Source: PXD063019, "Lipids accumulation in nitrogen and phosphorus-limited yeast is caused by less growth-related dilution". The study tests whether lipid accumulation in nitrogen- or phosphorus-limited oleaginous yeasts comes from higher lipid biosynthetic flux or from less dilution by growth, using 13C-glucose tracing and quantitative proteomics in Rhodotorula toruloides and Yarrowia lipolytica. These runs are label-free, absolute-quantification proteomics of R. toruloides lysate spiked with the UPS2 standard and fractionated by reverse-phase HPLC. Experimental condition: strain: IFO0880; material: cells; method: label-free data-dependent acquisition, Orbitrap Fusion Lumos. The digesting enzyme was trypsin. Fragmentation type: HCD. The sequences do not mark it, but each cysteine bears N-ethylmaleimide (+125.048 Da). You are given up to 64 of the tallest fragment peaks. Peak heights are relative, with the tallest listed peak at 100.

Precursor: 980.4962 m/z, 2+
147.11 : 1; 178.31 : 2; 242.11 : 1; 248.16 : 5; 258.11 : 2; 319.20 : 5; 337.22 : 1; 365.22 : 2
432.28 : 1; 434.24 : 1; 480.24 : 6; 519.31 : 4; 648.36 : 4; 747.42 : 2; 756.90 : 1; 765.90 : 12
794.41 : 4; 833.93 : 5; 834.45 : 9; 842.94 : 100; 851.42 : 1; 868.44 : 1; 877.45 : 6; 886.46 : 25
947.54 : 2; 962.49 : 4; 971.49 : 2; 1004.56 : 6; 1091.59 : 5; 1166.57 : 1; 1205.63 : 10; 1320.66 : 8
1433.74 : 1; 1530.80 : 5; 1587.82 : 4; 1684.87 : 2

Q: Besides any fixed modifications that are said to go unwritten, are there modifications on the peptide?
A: No.

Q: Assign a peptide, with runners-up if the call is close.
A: TSSPGPLDNSGLSVESLATK
Certainty: high, 99%

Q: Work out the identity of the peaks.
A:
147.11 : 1 y_1; 178.31 : 2 ?; 242.11 : 1 int(SPG); 248.16 : 5 y_2; 258.11 : 2 b_3-H2O; 319.20 : 5 y_3; 337.22 : 1 ?; 365.22 : 2 int(PGPL)
432.28 : 1 y_4; 434.24 : 1 ?; 480.24 : 6 int(PGPLD); 519.31 : 4 y_5; 648.36 : 4 y_6; 747.42 : 2 y_7; 756.90 : 1 y_15-H2O(2+); 765.90 : 12 y_15(2+)
794.41 : 4 y_16(2+); 833.93 : 5 y_17-H2O(2+); 834.45 : 9 ?; 842.94 : 100 y_17(2+); 851.42 : 1 ?; 868.44 : 1 ?; 877.45 : 6 y_18-H2O(2+); 886.46 : 25 y_18(2+)
947.54 : 2 y_9; 962.49 : 4 ?; 971.49 : 2 parent-H2O(2+); 1004.56 : 6 y_10; 1091.59 : 5 y_11; 1166.57 : 1 ?; 1205.63 : 10 y_12; 1320.66 : 8 y_13
1433.74 : 1 y_14; 1530.80 : 5 y_15; 1587.82 : 4 y_16; 1684.87 : 2 y_17

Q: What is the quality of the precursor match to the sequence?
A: The calculated value is m/z 980.4971, and the resulting error is -0.9 ppm.

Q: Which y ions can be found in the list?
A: y1, y2, y3, y4, y5, y6, y7, y9, y10, y11, y12, y13, y14, y15, y16, y17 and y18.

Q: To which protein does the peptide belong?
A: RNA helicase (FGENESH: predicted gene_6.329, A0A0K3CK05, Rhodotorula toruloides), residues 261 to 280.